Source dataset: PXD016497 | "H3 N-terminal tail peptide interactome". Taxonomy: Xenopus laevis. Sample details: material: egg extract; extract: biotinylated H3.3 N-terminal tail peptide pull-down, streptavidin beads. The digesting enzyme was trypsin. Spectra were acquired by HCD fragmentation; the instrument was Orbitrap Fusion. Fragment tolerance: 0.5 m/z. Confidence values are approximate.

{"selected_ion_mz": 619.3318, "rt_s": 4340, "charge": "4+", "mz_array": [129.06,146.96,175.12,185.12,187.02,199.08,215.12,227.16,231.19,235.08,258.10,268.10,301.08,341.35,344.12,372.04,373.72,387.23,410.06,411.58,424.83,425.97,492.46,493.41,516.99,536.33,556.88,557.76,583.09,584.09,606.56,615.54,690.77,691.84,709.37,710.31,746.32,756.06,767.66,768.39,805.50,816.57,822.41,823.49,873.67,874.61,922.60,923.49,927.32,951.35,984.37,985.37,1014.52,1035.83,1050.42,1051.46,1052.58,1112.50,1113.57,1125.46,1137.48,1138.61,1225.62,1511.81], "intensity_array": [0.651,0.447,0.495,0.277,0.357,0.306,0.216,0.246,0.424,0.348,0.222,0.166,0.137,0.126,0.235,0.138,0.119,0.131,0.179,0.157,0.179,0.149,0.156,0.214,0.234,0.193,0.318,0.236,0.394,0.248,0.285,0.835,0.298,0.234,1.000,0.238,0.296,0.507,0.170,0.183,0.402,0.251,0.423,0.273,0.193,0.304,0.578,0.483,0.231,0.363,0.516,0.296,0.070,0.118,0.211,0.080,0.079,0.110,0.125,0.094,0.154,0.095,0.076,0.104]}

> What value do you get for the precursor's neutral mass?
2473.298 Da, which is the difference m/z − 1.00728 multiplied by 4.

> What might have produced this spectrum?
SSTEILPHVLADVKGPFEEHIR
How sure: 99%
Competing matches: n/a

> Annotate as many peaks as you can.
922.60 (y16^2), 984.37 (y8), 756.06 (y13^2), 175.12 (y1 or b2), 146.96 (a2), 805.50 (y14^2), 583.09 (y15^3), 556.88 (y9^2), 746.32 (b14^2), 985.37 (y8 isotope), 606.56 (y10^2), 516.99 (b15^3), 927.32 (y7), 258.10 (b3-18), 536.33 (y4-18), 767.66 (y20^3 or b21^3), 387.23 (b4-18), 1035.83 (y18^2), 1112.50 (y9)

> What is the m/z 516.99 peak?
m/z 516.99 corresponds to b15^3, i.e. the first 15 residues (SSTEILPHVLADVKG), charge 3+.